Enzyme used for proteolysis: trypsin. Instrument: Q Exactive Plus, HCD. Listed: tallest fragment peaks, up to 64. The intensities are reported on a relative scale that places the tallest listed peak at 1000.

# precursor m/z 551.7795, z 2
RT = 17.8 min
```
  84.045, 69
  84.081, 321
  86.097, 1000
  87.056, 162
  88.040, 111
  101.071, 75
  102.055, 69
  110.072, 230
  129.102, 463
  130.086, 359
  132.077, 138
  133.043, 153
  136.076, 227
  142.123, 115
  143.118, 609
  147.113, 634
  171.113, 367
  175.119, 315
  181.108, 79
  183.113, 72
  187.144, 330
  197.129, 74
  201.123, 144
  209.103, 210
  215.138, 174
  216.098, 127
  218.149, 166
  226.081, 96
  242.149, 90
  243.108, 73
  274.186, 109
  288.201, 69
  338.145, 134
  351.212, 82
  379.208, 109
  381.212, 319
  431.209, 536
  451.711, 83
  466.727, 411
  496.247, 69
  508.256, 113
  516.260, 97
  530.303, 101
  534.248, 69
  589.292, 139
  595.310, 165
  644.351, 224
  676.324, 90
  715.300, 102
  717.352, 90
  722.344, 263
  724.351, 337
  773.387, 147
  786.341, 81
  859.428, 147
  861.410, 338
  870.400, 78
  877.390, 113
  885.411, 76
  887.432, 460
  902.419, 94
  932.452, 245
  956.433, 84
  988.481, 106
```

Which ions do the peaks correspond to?
147.113  y_1
218.149  y_2
381.212  y_3
496.247  y_4
595.310  y_5
724.351  y_6
861.410  y_7
431.209  y_7(2+)
932.452  y_8
466.727  y_8(2+)
516.260  y_9(2+)
171.113  b_2
242.149  b_3
379.208  b_4
508.256  b_5
722.344  b_7
885.411  b_8
129.102  y_1-18
130.086  y_1-17
201.123  y_2-17
143.118  a_2
351.212  a_4
181.108  int(AH-28)
209.103  int(AH)
338.145  int(AHE)
84.045  Imm-E-18
84.081  Imm-K-17
88.040  Imm-D
102.055  Imm-E
110.072  Imm-H
136.076  Imm-Y

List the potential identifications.
- AVAHEVDYAK (99%)